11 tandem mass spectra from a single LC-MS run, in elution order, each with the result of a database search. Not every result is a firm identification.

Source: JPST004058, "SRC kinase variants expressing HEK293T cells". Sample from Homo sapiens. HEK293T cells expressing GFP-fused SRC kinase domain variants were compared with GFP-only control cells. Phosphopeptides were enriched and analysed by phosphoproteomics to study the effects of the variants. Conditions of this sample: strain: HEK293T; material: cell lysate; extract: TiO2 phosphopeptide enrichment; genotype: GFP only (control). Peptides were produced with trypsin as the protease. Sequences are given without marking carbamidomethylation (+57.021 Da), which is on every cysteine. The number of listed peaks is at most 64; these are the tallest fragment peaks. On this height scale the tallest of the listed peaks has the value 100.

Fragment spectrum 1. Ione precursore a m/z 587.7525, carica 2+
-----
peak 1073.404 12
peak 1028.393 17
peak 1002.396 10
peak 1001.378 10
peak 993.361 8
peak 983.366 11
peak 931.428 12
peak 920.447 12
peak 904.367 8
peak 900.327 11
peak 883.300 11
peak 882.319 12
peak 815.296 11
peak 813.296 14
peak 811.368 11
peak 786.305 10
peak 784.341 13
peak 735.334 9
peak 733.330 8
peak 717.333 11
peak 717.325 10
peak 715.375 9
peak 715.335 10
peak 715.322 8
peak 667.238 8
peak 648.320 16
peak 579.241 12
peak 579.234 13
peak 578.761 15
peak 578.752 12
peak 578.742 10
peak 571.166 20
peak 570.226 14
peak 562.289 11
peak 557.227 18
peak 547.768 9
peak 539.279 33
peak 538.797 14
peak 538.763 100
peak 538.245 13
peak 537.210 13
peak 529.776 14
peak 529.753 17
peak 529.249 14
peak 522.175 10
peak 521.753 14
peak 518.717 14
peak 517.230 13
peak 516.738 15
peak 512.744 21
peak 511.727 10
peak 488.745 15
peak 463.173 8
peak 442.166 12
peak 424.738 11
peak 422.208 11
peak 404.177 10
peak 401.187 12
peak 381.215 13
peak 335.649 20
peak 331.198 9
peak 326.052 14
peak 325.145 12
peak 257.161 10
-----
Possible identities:
#1 CRSS(+79.97)LESQK | 0.65
#2 CRS(+79.97)SLESQK | 0.20
#3 CRSSLES(+79.97)QK | 0.10
The fragments leave the site open.
From protein: Isoform 3 of Ligand-dependent corepressor (LCOR, Q96JN0-3); Protein's organism: Homo sapiens
Peak assignments (first sequence):
| m/z | ion |
|---|---|
| 538.763 | precursor-H3PO4 2+ |
| 571.166 | b4 |
| 1028.393 | b8 |
| 813.296 | b6 |
| 579.234 | precursor-NH3 2+ |
| 882.319 | b7-H2O |
| 900.327 | b7 |
| 883.300 | b7-NH3 |
| 257.161 | y2-H2O |
| 578.742 | precursor-H2O 2+ |
| 404.177 | b3 |
| 715.322 | b6-H3PO4 |
| 667.238 | b5-NH3 |

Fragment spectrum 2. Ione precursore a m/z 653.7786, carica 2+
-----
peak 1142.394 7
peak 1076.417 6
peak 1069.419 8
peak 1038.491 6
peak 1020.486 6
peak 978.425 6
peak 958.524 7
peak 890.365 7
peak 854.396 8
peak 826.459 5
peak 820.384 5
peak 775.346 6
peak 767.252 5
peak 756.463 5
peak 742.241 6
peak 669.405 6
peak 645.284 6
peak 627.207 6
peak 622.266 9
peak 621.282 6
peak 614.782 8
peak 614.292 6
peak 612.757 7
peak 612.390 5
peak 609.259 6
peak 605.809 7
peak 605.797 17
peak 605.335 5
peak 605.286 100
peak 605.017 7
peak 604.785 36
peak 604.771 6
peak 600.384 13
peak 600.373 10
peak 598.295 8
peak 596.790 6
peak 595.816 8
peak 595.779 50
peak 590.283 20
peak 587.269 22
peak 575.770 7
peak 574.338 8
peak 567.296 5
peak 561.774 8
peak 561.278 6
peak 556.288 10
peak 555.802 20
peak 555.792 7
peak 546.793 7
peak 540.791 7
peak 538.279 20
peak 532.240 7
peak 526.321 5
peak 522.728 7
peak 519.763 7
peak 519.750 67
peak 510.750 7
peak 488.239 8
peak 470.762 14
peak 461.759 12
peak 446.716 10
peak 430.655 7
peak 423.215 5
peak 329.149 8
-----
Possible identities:
#1 ST(+79.97)PSSS(+79.97)PSLRK | 0.70
#2 S(+79.97)TPSSS(+79.97)PSLRK | 0.10
#3 ST(+79.97)PSS(+79.97)SPSLRK | 0.05
The fragments leave the site open.
From protein: Protein Aster-A (GRAMD1A, Q96CP6); Protein's organism: Homo sapiens
Peak assignments (first sequence):
| m/z | ion |
|---|---|
| 519.750 | y9 2+ |
| 604.785 | precursor-H3PO4 2+ |
| 470.762 | y9-H3PO4 2+ |
| 600.384 | y5 |
| 854.396 | y7 |
| 510.750 | y9-H2O 2+ |
| 561.278 | y10-H3PO4 2+ |
| 1038.491 | y9 |
| 669.405 | y6-H3PO4 |
| 1020.486 | y9-H2O |

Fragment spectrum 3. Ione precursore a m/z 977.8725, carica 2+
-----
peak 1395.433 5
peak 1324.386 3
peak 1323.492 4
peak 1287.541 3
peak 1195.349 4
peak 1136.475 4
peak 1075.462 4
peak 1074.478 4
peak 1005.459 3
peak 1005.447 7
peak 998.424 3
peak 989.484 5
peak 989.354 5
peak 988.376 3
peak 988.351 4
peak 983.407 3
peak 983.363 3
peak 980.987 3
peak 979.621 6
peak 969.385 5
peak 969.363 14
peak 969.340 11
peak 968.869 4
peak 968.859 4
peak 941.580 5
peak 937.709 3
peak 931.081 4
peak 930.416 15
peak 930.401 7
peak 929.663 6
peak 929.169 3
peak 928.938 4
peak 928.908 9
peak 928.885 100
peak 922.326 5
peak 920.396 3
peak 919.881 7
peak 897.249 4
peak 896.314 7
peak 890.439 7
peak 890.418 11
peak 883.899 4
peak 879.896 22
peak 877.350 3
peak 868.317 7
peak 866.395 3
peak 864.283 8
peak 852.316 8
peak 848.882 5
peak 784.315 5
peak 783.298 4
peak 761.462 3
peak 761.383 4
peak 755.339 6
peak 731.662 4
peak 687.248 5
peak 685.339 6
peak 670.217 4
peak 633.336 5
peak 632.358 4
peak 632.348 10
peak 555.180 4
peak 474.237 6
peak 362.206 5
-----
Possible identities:
#1 S(+79.97)KGDSDIS(+79.97)DEEAAQQSK | 0.60
#2 SKGDS(+79.97)DIS(+79.97)DEEAAQQSK | 0.35
The fragments leave the site open.
From protein: Zinc finger CCCH domain-containing protein 13 (ZC3H13, Q5T200); Protein's organism: Homo sapiens
Peak assignments (first sequence):
| m/z | ion |
|---|---|
| 928.885 | precursor-H3PO4 2+ |
| 969.363 | precursor-NH3 2+ |
| 890.418 | y8 |
| 632.348 | y6 |
| 852.316 | b8-H3PO4 |
| 1005.447 | y9 |
| 896.314 | b16-NH3 2+ |
| 362.206 | y3 |
| 670.217 | b6 |
| 761.383 | y7 |
| 555.180 | b5 |
| 1074.478 | y10-H3PO4 |
| 968.869 | precursor-H2O 2+ |
| 783.298 | b7 |

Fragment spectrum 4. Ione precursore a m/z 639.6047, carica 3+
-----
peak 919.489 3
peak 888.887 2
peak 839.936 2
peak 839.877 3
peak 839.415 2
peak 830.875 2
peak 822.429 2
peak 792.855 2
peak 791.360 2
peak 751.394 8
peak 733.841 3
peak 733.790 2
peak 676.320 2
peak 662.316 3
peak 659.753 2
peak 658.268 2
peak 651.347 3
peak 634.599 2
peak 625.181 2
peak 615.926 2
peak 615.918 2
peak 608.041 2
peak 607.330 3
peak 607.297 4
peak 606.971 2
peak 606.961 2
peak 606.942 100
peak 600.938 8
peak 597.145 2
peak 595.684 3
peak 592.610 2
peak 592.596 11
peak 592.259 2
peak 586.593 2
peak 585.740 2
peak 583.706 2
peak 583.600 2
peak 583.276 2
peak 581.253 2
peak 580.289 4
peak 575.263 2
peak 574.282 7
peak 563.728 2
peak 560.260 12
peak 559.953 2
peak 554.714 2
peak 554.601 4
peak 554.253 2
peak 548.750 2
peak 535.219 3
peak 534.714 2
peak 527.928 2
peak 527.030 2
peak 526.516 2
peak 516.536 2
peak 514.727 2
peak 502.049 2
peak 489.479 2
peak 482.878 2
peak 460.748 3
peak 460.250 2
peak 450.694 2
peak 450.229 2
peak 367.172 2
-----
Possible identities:
#1 AS(+79.97)PDSRHS(+79.97)PATISSSTR | 0.95
PTMs: phosphorylation on S2 and phosphorylation on S8; Explained intensity: 54%; Bond coverage: 8 of 16; From protein: T-box transcription factor TBX3 (TBX3, O15119); Protein's organism: Homo sapiens; Residues the ladder does not order: S5-S8, T11-S13, S14-R17
Peak assignments:
| m/z | ion |
|---|---|
| 606.942 | precursor-H3PO4 3+ |
| 560.260 | y15 3+ |
| 751.394 | y7 |
| 733.841 | y13 2+ |
| 839.877 | y15 2+ |
| 919.489 | y9 |
| 583.706 | b10 2+ |
| 367.172 | b7-H3PO4 2+ |
| 460.250 | y9 2+ |
| 615.926 | y16 3+ |
| 822.429 | y8 |
| 534.714 | b10-H3PO4 2+ |
| 791.360 | y14 2+ |
| 450.229 | y4 |
| 830.875 | y15-H2O 2+ |

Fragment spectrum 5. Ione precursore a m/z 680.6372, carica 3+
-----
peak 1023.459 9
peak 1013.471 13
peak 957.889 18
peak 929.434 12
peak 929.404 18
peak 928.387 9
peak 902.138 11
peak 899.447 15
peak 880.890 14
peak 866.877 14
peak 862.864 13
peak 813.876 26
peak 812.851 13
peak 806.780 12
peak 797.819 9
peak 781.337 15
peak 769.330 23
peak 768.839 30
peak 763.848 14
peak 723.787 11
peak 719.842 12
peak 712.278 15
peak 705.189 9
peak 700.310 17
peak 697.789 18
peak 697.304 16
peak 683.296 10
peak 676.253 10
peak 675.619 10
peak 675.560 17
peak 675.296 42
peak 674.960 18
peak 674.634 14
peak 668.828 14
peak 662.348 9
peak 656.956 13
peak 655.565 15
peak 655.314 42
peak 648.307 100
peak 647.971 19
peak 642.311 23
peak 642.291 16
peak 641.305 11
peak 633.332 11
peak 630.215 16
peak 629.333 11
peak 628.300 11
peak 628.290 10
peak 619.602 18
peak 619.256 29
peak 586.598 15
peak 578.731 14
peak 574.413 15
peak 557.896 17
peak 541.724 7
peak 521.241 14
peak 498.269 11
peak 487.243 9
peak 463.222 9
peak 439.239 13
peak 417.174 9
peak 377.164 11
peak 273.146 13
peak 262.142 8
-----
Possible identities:
#1 ALMTSHGSVEGRS(+79.97)PSSNDK | 0.75
#2 ALMTSHGSVEGRSPS(+79.97)SNDK | 0.15
The fragments leave the site open.
From protein: Protein ECT2 (ECT2, Q9H8V3); Protein's organism: Homo sapiens
Peak assignments (first sequence):
| m/z | ion |
|---|---|
| 648.307 | b13-H3PO4 2+ |
| 768.839 | y14 2+ |
| 619.256 | y11-H2O 2+ |
| 813.876 | y16-H3PO4 2+ |
| 647.971 | precursor-H3PO4 3+ |
| 674.960 | precursor-NH3 3+ |
| 697.304 | b13 2+ |
| 880.890 | b17-H2O 2+ |
| 578.731 | y10 2+ |
| 674.634 | precursor-H2O 3+ |
| 656.956 | y18 3+ |
| 1013.471 | b10 |
| 862.864 | y16 2+ |
| 719.842 | y14-H3PO4 2+ |
| 929.434 | y9-H3PO4 |
| 641.305 | b6 |
| 463.222 | y4 |
| 928.387 | y17 2+ |
| 262.142 | y2 |

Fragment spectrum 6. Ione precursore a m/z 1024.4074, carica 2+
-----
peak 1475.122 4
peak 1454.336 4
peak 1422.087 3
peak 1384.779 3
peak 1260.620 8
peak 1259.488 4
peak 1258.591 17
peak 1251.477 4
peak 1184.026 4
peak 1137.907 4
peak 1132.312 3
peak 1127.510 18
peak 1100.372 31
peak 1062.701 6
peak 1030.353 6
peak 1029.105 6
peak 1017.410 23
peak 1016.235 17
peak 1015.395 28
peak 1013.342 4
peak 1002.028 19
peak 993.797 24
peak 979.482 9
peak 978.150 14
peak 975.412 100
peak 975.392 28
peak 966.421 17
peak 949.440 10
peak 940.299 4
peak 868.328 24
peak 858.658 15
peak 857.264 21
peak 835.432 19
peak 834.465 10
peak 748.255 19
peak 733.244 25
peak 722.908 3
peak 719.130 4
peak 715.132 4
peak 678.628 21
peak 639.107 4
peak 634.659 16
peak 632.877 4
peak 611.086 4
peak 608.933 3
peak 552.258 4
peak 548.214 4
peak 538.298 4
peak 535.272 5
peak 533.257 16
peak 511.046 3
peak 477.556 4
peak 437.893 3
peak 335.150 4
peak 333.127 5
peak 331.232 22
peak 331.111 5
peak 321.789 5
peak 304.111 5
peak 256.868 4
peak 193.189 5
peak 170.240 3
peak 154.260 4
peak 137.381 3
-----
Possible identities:
#1 GRESDEDT(+79.97)EDASETDLAK | 0.30
#2 GRES(+79.97)DEDTEDASETDLAK | 0.15
#3 GRESDEDTEDAS(+79.97)ETDLAK | 0.10
#4 GRESDEDTEDASET(+79.97)DLAK | 0.05
The fragments leave the site open.
Peak assignments (first sequence):
| m/z | ion |
|---|---|
| 975.412 | precursor-H3PO4 2+ |
| 1015.395 | precursor-H2O 2+ |
| 331.232 | y3 |
| 949.440 | y9 |
| 1259.488 | y11 |

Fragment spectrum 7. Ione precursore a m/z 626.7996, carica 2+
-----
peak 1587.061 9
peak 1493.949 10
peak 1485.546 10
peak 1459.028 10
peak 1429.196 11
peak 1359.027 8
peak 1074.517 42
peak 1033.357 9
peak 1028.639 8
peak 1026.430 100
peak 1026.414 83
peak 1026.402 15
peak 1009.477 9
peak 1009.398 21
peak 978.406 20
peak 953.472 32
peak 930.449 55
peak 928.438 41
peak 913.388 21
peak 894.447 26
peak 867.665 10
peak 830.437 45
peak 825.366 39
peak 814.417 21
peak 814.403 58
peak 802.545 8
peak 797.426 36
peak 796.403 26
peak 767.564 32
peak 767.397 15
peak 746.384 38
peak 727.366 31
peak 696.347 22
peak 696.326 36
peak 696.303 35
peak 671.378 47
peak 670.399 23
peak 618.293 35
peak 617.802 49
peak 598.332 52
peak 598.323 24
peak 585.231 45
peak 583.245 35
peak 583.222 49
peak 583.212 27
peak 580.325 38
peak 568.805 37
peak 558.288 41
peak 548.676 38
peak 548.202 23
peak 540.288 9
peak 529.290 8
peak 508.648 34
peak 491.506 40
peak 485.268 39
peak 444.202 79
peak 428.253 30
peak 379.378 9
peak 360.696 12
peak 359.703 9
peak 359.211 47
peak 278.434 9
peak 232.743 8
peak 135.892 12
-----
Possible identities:
#1 LINSELGS(+79.97)PSR | 0.90
#2 LINSELGSPS(+79.97)R | 0.05
The fragments leave the site open.
PTMs: phosphorylation on S8; Explained intensity: 31%; Bond coverage: 5 of 10; From protein: Heparan-alpha-glucosaminide N-acetyltransferase (HGSNAT, Q68CP4); Protein's organism: Homo sapiens; Residues the ladder does not order: N3-S4, G7-S8, P9-R11
Peak assignments (first sequence):
| m/z | ion |
|---|---|
| 1026.430 | y9 |
| 814.403 | y8-H3PO4 |
| 598.332 | y6-H3PO4 |
| 617.802 | precursor-H2O 2+ |
| 583.222 | y5 |
| 359.211 | y3 |
| 928.438 | y9-H3PO4 |
| 825.366 | y7 |
| 696.303 | y6 |
| 618.293 | precursor-NH3 2+ |
| 727.366 | y7-H3PO4 |
| 428.253 | b4 |
| 1009.398 | y9-NH3 |

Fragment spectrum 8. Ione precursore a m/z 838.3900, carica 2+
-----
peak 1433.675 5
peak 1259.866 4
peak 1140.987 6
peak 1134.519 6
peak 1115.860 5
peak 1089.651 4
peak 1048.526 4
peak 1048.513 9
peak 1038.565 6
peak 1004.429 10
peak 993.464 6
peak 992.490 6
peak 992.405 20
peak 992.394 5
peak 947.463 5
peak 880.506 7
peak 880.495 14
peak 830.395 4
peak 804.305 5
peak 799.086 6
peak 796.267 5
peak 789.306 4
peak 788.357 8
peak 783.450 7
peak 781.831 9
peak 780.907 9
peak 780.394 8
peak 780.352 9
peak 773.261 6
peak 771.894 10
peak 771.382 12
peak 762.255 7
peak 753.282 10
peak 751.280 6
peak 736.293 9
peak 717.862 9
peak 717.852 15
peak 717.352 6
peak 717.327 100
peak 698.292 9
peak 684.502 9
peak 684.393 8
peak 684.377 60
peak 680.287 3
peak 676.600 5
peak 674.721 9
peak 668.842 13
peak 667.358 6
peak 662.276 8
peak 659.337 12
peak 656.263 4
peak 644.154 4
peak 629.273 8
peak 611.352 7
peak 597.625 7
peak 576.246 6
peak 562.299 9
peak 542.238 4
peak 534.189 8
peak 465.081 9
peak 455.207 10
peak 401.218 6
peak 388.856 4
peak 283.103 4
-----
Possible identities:
#1 ELPDSSS(+79.97)PVPANNIR | 0.80
#2 ELPDSS(+79.97)SPVPANNIR | 0.15
The fragments leave the site open.
From protein: Poly(A) polymerase gamma (PAPOLG, Q9BWT3); Protein's organism: Homo sapiens
Peak assignments (first sequence):
| m/z | ion |
|---|---|
| 717.327 | y13 2+ |
| 684.377 | y6 |
| 880.495 | y8 |
| 455.207 | b4 |
| 698.292 | b7-H3PO4 |
| 562.299 | y11-H3PO4 2+ |
| 629.273 | b6 |
| 783.450 | y7 |
| 1134.519 | y10 |
| 667.358 | y6-NH3 |
| 796.267 | b7 |
| 992.394 | b9 |
| 542.238 | b5 |

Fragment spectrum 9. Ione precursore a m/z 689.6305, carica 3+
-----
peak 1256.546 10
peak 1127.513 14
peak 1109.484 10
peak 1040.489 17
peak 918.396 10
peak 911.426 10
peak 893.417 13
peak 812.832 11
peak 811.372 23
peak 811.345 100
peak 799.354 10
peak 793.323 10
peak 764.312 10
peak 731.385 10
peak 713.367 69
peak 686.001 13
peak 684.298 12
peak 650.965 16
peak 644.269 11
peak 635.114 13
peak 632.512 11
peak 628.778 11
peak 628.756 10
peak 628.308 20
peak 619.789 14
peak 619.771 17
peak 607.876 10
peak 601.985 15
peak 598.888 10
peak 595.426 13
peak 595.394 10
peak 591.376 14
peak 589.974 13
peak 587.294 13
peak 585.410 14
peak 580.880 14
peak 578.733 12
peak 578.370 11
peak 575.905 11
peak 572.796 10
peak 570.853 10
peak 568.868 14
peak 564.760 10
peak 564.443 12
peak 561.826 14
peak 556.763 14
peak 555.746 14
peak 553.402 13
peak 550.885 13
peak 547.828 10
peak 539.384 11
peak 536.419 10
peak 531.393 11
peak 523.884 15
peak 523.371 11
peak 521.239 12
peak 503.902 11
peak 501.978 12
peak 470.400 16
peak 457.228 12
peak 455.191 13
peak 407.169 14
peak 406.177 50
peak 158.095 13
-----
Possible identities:
#1 TMIVHDDVESEPAMTPS(+79.97)K | 0.30
#2 TMIVHDDVESEPAMT(+79.97)PSK | 0.30
The fragments leave the site open.
Peak assignments (first sequence):
| m/z | ion |
|---|---|
| 811.345 | y7 |
| 713.367 | y7-H3PO4 |
| 406.177 | y7 2+ |
| 1040.489 | b9 |
| 619.771 | b11-H2O 2+ |
| 1127.513 | b10 |
| 893.417 | b8-H2O |
| 578.733 | y10 2+ |
| 628.778 | b11 2+ |
| 793.323 | y7-H2O |
| 1109.484 | b10-H2O |
| 1256.546 | b11 |
| 911.426 | b8 |

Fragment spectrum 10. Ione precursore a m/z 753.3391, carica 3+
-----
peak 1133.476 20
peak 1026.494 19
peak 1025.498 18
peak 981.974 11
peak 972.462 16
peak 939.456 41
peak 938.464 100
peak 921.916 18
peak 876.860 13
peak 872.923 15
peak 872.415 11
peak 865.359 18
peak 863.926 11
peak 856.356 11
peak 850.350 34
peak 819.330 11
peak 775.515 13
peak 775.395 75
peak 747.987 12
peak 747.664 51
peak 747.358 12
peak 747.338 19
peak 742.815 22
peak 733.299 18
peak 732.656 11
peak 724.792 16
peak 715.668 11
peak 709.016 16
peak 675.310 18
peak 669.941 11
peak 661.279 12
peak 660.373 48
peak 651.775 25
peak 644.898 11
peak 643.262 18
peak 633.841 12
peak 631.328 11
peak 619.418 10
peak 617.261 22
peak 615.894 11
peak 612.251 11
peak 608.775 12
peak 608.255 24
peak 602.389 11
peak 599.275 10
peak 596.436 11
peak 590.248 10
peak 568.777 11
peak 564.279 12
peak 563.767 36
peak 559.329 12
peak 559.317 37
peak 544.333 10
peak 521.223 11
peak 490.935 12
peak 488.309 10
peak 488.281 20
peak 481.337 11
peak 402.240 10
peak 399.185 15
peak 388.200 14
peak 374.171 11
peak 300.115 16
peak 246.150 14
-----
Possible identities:
#1 DTTVISHS(+79.97)PNTSYDTALEAR | 0.65
#2 DTTVIS(+79.97)HSPNTSYDTALEAR | 0.20
The fragments leave the site open.
From protein: Angiomotin (AMOT, Q4VCS5); Protein's organism: Homo sapiens
Peak assignments (first sequence):
| m/z | ion |
|---|---|
| 938.464 | y8 |
| 775.395 | y7 |
| 747.664 | precursor-NH3 3+ |
| 660.373 | y6 |
| 559.317 | y5 |
| 563.767 | y10 2+ |
| 850.350 | b15 2+ |
| 651.775 | b12-H2O 2+ |
| 608.255 | b11-H2O 2+ |
| 617.261 | b11 2+ |
| 488.281 | y4 |
| 747.338 | precursor-H2O 3+ |
| 1026.494 | y9 13C |
| 1025.498 | y9 |
| 733.299 | b13-H2O 2+ |
| 300.115 | b3-H2O |
| 972.462 | y18-H3PO4 2+ |
| 872.923 | y16-H3PO4 2+ 13C |
| 399.185 | b4-H2O |
| 388.200 | y7 2+ |
| 876.860 | b16-H2O 2+ |
| 872.415 | y16-H3PO4 2+ |
| 856.356 | y15-NH3 2+ |

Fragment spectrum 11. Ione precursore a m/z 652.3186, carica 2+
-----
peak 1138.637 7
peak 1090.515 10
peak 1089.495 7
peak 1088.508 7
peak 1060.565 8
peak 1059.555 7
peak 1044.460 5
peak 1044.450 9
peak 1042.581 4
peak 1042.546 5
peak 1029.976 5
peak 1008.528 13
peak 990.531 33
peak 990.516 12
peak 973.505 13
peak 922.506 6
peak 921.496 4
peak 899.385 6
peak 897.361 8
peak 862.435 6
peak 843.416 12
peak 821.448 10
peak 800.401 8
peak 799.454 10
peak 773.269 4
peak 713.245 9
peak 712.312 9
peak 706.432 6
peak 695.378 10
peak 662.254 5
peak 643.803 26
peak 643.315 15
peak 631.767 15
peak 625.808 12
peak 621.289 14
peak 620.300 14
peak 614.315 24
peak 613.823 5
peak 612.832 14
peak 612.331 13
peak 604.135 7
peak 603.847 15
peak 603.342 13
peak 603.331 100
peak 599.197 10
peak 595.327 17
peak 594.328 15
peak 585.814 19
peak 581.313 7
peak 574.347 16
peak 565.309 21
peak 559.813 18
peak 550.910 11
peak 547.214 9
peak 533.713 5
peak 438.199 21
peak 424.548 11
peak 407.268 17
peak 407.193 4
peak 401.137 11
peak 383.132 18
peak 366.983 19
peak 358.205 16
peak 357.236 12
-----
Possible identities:
#1 S(+79.97)KSTDNLAFLK | 0.70
#2 SKS(+79.97)TDNLAFLK | 0.25
The fragments leave the site open.
From protein: Isoform 6 of Spermatogenesis-associated protein 13 (SPATA13, Q96N96-6); Protein's organism: Homo sapiens
Peak assignments (first sequence):
| m/z | ion |
|---|---|
| 603.331 | precursor-H3PO4 2+ |
| 990.531 | y9-H2O |
| 643.803 | precursor-NH3 2+ |
| 559.813 | y10-H2O 2+ |
| 383.132 | b3 |
| 407.268 | y3 |
| 574.347 | y5-NH3 |
| 643.315 | precursor-H2O 2+ |
| 1008.528 | y9 |
| 599.197 | b5 |
| 713.245 | b6 |
| 1044.450 | b9 |
| 897.361 | b8 |
| 1060.565 | b10-H3PO4 13C |
| 1059.555 | b10-H3PO4 |
| 921.496 | y8 |